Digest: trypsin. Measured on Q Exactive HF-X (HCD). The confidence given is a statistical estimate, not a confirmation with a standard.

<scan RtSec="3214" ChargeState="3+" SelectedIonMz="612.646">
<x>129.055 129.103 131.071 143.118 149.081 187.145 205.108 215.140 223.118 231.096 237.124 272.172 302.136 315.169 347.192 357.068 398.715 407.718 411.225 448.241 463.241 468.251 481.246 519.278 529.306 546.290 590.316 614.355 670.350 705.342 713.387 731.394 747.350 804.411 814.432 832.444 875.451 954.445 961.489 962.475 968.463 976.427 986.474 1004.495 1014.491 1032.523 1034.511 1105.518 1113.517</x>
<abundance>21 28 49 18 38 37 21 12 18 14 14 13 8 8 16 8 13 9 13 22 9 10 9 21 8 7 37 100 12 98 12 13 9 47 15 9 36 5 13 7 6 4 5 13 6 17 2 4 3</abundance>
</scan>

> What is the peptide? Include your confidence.
TLKGETTTEAVDAATAEK, very high

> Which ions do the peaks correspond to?
347.19  y3+
448.24  y4+
519.28  y5+
590.32  y6+
705.34  y7+
804.41  y8+
875.45  y9+
1004.50  y10+
747.35  y15++
215.14  b2+
731.39  b7+
832.44  b8+
961.49  b9+
481.25  b9++
1032.52  b10+
129.10  y1-H2O+
986.47  y10-H2O+
713.39  b7-H2O+
814.43  b8-H2O+
407.72  b8-H2O++
187.15  a2+
231.10  int(ET)
302.14  int(TEA)
315.17  int(KGE)

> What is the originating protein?
Immunoglobulin G-binding protein G (spg, P06654, Streptococcus sp.), residues 237 to 254.